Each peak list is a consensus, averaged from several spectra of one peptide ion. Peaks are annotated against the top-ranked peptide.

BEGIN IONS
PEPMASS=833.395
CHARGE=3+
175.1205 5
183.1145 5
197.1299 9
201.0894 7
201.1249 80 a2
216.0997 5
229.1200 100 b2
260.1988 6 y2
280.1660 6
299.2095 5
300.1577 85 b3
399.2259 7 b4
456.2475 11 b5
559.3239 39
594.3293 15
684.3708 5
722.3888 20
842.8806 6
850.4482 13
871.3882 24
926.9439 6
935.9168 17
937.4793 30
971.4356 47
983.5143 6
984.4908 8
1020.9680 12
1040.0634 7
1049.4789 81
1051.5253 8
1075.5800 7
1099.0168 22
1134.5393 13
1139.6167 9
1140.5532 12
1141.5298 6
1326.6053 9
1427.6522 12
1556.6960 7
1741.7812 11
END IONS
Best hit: DLAVGVAEGGAETWCDRELYCLK
Reliability: 0.60
Could also be: anything else, 0.40

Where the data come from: The biological material was derived from Escherichia coli. These are HCD spectra.